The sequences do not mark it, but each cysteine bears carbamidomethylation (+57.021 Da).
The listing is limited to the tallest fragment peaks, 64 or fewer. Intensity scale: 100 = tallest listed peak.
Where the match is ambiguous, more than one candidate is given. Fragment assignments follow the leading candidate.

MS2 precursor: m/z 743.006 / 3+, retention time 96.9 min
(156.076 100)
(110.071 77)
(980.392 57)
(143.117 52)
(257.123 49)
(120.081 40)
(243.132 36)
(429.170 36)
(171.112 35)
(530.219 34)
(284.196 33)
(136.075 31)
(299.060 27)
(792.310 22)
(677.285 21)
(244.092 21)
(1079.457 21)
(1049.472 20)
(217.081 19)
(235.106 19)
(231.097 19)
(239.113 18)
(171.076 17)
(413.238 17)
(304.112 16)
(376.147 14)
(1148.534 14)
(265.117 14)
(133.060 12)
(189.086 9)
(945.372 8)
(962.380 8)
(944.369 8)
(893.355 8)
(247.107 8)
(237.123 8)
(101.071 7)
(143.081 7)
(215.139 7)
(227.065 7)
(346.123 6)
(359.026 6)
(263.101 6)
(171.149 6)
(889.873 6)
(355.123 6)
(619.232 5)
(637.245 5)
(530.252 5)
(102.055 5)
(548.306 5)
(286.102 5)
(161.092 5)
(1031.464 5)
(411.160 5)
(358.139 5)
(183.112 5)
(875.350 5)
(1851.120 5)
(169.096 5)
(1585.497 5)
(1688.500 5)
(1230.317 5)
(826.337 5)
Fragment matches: 156.076 y1 +H; 257.123 y2 +T; 429.170 y4 +GD; 530.219 y5 +T; 677.285 y6 +F; 792.310 y7 +D; 893.355 y8 +T; 980.392 y9 +S; 1079.457 y10 +V; 171.112 b2 +GI; 284.196 b3 +L; 413.238 b4 +E; 1049.472 b9; 1148.534 b10 +V; 239.113 y2-H2O; 411.160 y4-H2O; 875.350 y8-H2O; 962.380 y9-H2O; 1031.464 b9-H2O; 143.117 a2; 161.092 int. ST-CO; 171.076 int. ST-H2O; 189.086 int. ST; 215.139 int. LE-CO; 217.081 int. TD; 231.097 int. TE; 235.106 int. DF-CO; 237.123 int. YT-CO; 243.132 int. LE; 244.092 int. DQ; 247.107 int. YT-H2O; 263.101 int. DF; 265.117 int. YT; 286.102 int. STD-H2O; 304.112 int. STD; 346.123 int. TED; 101.071 imm Q; 102.055 imm E; 110.071 imm H; 120.081 imm F; 136.075 imm Y
Putative IDs:
#1 GILEYTEDQVVSTDFTGDTH	near certain
Formula: C96H143N23O38; Calculated mass: 2225.9964 Da; Explained intensity: 85%; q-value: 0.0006; Precursor neutral mass: 2225.996 Da; Termini: one end was not made by the enzyme; Order taken from the database: G1-I2, Y5-Q9, G17-D18

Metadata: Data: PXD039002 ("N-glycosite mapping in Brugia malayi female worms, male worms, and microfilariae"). Sample species: Brugia malayi. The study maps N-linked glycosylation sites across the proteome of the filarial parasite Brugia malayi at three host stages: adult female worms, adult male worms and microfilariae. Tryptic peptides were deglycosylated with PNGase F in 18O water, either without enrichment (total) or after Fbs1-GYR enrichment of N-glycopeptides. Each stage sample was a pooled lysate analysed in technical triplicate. Sample details: material: whole worms; time: adult female; treatment: PNGase F deglycosylation in 18O water; extract: total tryptic peptides (no enrichment). The proteins underwent trypsin digestion. Instrument used: Q Exactive. Fragmentation used: HCD.